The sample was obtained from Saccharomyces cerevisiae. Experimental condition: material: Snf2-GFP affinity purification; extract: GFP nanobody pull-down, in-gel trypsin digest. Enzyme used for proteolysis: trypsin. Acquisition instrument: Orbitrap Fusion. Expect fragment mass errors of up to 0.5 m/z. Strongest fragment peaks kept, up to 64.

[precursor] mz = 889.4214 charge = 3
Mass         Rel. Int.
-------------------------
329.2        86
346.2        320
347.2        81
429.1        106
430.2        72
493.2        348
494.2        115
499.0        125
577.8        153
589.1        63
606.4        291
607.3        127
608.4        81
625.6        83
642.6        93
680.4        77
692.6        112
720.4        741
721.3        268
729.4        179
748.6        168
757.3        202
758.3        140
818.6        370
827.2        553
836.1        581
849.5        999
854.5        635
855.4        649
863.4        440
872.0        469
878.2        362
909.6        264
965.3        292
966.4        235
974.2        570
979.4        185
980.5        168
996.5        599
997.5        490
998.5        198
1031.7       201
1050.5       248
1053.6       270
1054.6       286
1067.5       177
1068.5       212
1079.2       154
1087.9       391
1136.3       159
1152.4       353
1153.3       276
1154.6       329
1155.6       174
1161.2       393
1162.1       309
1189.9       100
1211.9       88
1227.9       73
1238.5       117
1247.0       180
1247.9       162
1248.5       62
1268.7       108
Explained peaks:
y7: 849.5
y6: 720.4
y8: 996.5
b14 2+: 836.1
b16 2+: 974.2
b19 2+: 1161.2
b18 2+: 1087.9
y4: 493.2
y10: 1154.6
y3: 346.2
y5: 606.4
b8: 1053.6
y6 isotope: 721.3
b15 2+: 909.6
y9-NH3: 1050.5
y13 2+ or b12 2+: 757.3
y8-NH3: 979.4
b21 2+: 1247.0
y9: 1067.5
y10 isotope: 1155.6
b9 2+ or y10 2+: 577.8
y5 isotope: 607.3
y4 isotope: 494.2
b11 2+: 692.6
b10: 1268.7
b20 2+: 1189.9
y11 2+: 642.6
b5-H2O: 680.4
Best match: YIH[+57.0215]LNELLTNDESAFENLM[+15.9949]GNR
Estimated confidence: very low
Other possibilities: YIHLNE[+57.0215]LLTNDESAFENLM[+15.9949]GNR (very low); [+57.0215]-YIHLNELLTNDESAFENLM[+15.9949]GNR (very low)
Localization is not certain.
Neutral mass: 2665.242 Da